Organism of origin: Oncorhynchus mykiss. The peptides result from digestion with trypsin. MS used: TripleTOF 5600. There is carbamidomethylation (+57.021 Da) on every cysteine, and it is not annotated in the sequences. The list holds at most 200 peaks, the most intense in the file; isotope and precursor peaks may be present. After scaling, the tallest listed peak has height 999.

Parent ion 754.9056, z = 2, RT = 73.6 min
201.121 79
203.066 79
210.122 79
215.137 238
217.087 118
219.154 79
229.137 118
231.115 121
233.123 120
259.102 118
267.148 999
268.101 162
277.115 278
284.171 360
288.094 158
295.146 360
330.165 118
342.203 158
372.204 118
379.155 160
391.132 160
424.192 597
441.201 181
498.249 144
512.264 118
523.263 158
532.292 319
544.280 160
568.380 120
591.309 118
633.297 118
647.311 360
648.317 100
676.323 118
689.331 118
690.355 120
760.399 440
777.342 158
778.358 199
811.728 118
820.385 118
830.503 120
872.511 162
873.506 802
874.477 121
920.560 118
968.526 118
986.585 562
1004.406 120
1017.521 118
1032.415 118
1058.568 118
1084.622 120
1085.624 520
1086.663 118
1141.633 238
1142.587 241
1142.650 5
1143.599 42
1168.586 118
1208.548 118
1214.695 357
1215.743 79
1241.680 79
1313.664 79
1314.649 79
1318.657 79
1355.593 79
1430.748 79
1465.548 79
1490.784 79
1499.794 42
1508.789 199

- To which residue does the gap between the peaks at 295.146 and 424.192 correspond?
  Observed difference: 129.046. Matching residue: glutamate (E). Residue mass: 129.043.

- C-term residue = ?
  Lysine (K)

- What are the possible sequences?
    FFEVILIDTFHK | 0.99

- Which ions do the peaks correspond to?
  267.148 [a2], 873.506 [y7], 424.192 [b3], 986.585 [y8], 1085.624 [y9], 760.399 [y6], 284.171 [y2], 295.146 [b2], 647.311 [y5], 1214.695 [y10], 532.292 [y4], 342.203 [int EVI], 523.263 [b4], 648.317 [y5 isotope]

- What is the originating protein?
  Ribosomal protein L15 (LOC110488158, A0A060XPG9), residues 129 to 140 (other genes whose proteins hold it: 2).